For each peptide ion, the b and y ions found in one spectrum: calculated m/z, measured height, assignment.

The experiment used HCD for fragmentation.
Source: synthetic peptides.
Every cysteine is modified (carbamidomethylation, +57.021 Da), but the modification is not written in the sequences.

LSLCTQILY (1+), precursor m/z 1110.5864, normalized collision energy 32
182.08 6 y(1)
201.12 47 b(2)
295.17 18 y(2)
314.21 40 b(3)
408.25 3 y(3)
474.24 63 b(4)
536.31 4 y(4)
575.29 22 b(5)
703.34 100 b(6)
816.43 39 b(7)
929.51 3 b(8)

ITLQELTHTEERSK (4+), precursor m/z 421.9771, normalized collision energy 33
147.11 73 y(1)
215.14 100 b(2)
390.25 16 y(3)
443.72 25 y(7)^2
494.25 41 y(8)^2
519.29 30 y(4)
550.79 55 y(9)^2
615.31 41 y(10)^2
648.33 24 y(5)
679.34 59 y(11)^2
749.38 53 y(6)
886.44 28 y(7)
987.49 25 y(8)

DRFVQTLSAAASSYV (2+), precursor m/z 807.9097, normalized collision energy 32
281.15 100 y(2)
368.18 8 y(3)
430.73 36 b(7)^2
474.25 29 b(8)^2
509.77 38 b(9)^2
518.27 22 b(4)
526.25 7 y(5)
545.29 79 b(10)^2
580.81 10 b(11)^2
646.33 34 b(5)
747.38 35 b(6)
860.46 56 b(7)
947.49 31 b(8)
1018.53 74 b(9)
1089.57 76 b(10)
1160.61 61 b(11)
1247.64 38 b(12)
1334.67 52 b(13)

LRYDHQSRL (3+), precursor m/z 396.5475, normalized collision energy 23
132.10 1 y(1)
252.15 7 y(4)^2
270.19 3 b(2)
274.64 1 b(4)^2
288.20 2 y(2)
320.68 46 y(5)^2
343.17 66 b(5)^2
375.24 65 y(3)
378.19 2 y(6)^2
407.20 35 b(6)^2
433.26 1 b(3)
450.72 3 b(7)^2
459.73 8 y(7)^2
503.29 100 y(4)
528.77 2 b(8)^2
537.78 14 y(8)^2
548.28 51 b(4)
640.35 2 y(5)
685.34 21 b(5)

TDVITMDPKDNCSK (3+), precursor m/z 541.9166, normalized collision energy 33
147.11 84 y(1)
217.08 63 b(2)
234.14 18 y(2)
316.15 34 b(3)
376.17 5 y(6)^2
394.18 4 y(3)
424.70 100 y(7)^2
429.23 6 b(4)
482.21 6 y(8)^2
508.22 11 y(4)
547.73 11 y(9)^2
598.26 67 y(10)^2
623.25 21 y(5)
654.80 45 y(11)^2
704.33 26 y(12)^2
761.85 8 y(13)^2
776.35 3 b(7)
848.39 76 y(7)
963.42 17 y(8)
1094.46 8 y(9)
1195.51 9 y(10)

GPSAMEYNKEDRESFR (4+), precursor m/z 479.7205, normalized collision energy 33
155.08 49 b(2)
175.12 13 y(1)
242.11 9 b(3)
313.15 2 b(4)
322.19 2 y(2)
347.69 21 y(5)^2
356.18 2 y(8)^3
394.20 3 y(9)^3
405.20 35 y(6)^2
409.22 8 y(3)
444.19 1 b(5)
448.55 12 y(10)^3
469.72 21 y(7)^2
491.56 9 y(11)^3
533.77 27 y(8)^2
535.24 54 y(12)^3
538.26 5 y(4)
554.24 1 b(10)^2
558.92 28 y(13)^3
581.25 1 b(15)^3
587.93 51 y(14)^3
590.79 46 y(9)^2
620.28 1 y(15)^3
672.32 91 y(10)^2
694.36 7 y(5)
736.84 100 y(11)^2
802.36 70 y(12)^2
809.39 2 y(6)
837.88 8 y(13)^2
881.40 2 y(14)^2

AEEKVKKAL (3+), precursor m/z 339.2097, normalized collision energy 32
132.10 100 y(1)
201.09 38 b(2)
203.14 68 y(2)
331.23 86 y(3)
343.75 29 y(6)^2
407.25 47 b(7)^2
408.27 14 y(7)^2
459.33 73 y(4)
558.40 69 y(5)
686.49 24 y(6)
813.48 15 b(7)

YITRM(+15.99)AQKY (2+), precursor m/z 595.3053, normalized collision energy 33
182.08 51 y(1)
277.15 22 b(2)
310.18 48 y(2)
457.23 6 y(7)^2
504.77 5 b(8)^2
513.77 31 y(8)^2
534.30 15 b(4)
681.34 9 b(5)
752.38 29 b(6)
880.43 100 b(7)
913.46 25 y(7)